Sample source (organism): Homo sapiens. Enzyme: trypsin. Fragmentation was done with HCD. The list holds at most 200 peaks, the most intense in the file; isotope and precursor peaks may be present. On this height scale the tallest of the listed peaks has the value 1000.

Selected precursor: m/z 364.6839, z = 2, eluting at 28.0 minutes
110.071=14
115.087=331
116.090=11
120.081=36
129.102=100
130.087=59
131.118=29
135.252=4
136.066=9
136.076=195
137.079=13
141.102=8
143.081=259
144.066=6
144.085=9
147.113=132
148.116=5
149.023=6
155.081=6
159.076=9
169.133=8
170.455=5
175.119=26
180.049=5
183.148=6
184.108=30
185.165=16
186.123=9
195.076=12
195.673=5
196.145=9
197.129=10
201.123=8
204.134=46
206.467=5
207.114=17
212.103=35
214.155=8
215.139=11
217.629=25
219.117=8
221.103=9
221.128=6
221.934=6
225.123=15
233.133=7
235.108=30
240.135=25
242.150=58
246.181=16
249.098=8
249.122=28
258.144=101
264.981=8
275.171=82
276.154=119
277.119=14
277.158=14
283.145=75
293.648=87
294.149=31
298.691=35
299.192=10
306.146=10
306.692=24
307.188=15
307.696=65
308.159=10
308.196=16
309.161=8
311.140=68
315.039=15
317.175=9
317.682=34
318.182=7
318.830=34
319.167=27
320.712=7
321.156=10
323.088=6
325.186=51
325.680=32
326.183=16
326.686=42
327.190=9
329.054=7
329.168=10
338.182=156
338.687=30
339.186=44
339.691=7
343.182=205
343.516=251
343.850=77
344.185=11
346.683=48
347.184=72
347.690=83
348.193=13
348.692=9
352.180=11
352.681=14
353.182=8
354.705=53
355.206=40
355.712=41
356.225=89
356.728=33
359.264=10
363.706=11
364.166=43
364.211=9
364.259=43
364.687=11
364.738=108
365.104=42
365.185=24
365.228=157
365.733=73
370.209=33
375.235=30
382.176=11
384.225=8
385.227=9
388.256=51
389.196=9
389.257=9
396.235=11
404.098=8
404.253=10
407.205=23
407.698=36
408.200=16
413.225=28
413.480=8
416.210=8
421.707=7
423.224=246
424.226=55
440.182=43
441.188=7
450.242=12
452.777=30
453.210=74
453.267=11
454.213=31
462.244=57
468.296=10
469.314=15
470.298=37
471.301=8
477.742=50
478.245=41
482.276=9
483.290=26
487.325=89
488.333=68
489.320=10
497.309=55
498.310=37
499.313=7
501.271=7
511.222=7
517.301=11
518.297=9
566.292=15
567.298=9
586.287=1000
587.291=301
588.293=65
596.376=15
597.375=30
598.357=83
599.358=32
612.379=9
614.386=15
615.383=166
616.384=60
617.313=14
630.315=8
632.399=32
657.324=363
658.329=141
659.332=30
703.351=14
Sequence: AAYFEK
ID confidence: strong
Modified residues: none | Calculated monoisotopic mass: 727.3541 Da | Precursor error: -1.2 ppm | Explained intensity: 49% | Backbone bonds with an ion: 5 of 5 | Order not shown by the fragments: none
Fragment ions:
| m/z | ion |
|---|---|
| 147.113 | y1 |
| 276.154 | y2 |
| 423.224 | y3 |
| 586.287 | y4 |
| 293.648 | y4 2+ |
| 657.324 | y5 |
| 329.168 | y5 2+ |
| 143.081 | b2 |
| 306.146 | b3 |
| 453.210 | b4 |
| 129.102 | y1-H2O |
| 130.087 | y1-NH3 |
| 258.144 | y2-H2O |
| 115.087 | a2 |
| 364.687 | precursor 2+ |
| 207.114 | internal AY-CO |
| 235.108 | internal AY |
| 249.122 | internal FE-CO |
| 277.119 | internal FE |
| 283.145 | internal YF-CO |
| 311.140 | internal YF |
| 382.176 | internal AYF |
| 440.182 | internal YFE |
| 511.222 | internal AYFE |
| 120.081 | F immonium |
| 136.076 | Y immonium |
| 116.090 | a2 13C |
| 137.079 | Y immonium 13C |
| 144.085 | b2 13C |
| 148.116 | y1 13C |
| 277.158 | y2 13C |
| 294.149 | y4 2+ 13C |
| 424.226 | y3 13C |
| 441.188 | internal YFE 13C |
| 454.213 | b4 13C |
| 587.291 | y4 13C |
| 588.293 | y4 13C2 |
| 658.329 | y5 13C |
| 659.332 | y5 13C2 |